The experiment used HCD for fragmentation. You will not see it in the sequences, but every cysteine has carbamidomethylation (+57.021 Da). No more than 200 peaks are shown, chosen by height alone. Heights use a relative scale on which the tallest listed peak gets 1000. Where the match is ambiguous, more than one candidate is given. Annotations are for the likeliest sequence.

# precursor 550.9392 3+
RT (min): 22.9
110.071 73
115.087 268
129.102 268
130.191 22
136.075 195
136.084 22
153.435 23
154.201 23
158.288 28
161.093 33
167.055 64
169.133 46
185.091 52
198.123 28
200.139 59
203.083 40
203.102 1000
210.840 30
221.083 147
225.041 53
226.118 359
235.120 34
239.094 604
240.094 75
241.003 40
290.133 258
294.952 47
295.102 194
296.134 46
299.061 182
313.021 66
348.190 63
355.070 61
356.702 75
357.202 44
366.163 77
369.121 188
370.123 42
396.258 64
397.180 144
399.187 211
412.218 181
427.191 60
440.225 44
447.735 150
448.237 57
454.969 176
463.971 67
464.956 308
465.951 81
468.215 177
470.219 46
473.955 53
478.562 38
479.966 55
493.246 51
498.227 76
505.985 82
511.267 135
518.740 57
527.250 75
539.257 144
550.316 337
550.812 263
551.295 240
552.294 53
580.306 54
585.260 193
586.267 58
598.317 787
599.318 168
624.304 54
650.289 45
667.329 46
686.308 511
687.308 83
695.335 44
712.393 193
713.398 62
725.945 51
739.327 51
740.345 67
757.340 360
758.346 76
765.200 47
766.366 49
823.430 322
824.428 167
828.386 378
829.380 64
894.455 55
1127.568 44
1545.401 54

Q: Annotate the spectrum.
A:
Imm-H: 110.071
b_2: 200.139
y_3: 290.133
internal-SAH: 296.134
b_7^2: 348.190
b_4: 396.258
internal-TSAH: 397.180
internal-PVSD: 399.187
b_8^2: 412.218
y_4: 427.191
b_9^2: 447.735
b_9^2 isotope: 448.237
y_5: 498.227
y_11-NH3^2: 518.740
y_11^2: 527.250
b_6-H2O: 580.306
y_6: 585.260
y_6 isotope: 586.267
b_6: 598.317
b_6 isotope: 599.318
y_7: 686.308
y_7 isotope: 687.308
y_8-H2O: 739.327
y_8: 757.340
y_8 isotope: 758.346
b_8: 823.430
b_8 isotope: 824.428
y_9: 828.386
b_9: 894.455

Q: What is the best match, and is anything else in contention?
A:
1) KAPVSDPQAATSAHPSS | good, 95%

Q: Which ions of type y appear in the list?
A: y3, y4, y5, y6, y7, y8, y9 and y11.

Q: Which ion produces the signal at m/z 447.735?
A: Identity of m/z 447.735: b_9^2 - the first 9 residues (KAPVSDPQA), charge 2+.

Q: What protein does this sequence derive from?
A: SPRY domain-containing SOCS box protein 3 (SPSB3, Q6PJ21), residues 325 to 341.

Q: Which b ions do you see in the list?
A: b2, b4, b6, b7, b8 and b9.